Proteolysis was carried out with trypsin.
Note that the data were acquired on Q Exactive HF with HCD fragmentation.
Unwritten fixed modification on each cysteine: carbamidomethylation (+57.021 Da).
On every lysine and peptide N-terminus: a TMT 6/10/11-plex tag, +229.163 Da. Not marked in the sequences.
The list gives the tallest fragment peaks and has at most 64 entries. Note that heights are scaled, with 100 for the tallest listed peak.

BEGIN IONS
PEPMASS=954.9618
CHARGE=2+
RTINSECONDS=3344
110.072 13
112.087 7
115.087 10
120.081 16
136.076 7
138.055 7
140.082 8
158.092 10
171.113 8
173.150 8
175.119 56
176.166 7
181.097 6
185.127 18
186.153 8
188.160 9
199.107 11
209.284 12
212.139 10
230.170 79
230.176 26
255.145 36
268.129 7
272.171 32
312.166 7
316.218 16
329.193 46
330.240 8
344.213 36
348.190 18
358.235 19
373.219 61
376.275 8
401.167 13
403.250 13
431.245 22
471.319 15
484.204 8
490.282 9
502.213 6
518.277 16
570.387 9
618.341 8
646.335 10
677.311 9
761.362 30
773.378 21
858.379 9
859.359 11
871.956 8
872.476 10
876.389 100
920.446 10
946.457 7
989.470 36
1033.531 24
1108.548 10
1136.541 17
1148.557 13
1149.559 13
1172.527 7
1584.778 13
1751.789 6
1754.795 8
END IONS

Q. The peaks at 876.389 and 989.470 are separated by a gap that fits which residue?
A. gap=113.081; residue=leucine or isoleucine (L/I); residue mass=113.084

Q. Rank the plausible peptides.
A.
  NSSQDDLFPTSDTPR, probability 0.99

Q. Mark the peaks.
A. [(112.087, "R-NH3 immonium"), (120.081, "F immonium"), (158.092, "y1-NH3"), (171.113, "PT-CO internal"), (175.119, "y1"), (181.097, "PT-H2O internal"), (199.107, "PT internal"), (230.170, "whole tag"), (255.145, "y2-NH3"), (272.171, "y2"), (316.218, "a1"), (344.213, "b1"), (373.219, "y3"), (401.167, "PTSD internal"), (403.250, "a2"), (431.245, "b2"), (490.282, "a3"), (502.213, "PTSDT internal"), (518.277, "b3"), (618.341, "a4"), (646.335, "b4"), (761.362, "b5"), (773.378, "y7"), (858.379, "b6-H2O"), (859.359, "b6-NH3"), (876.389, "b6"), (920.446, "y8"), (989.470, "b7"), (1033.531, "y9"), (1108.548, "a8"), (1136.541, "b8"), (1148.557, "y10"), (1149.559, "y10 isotope")]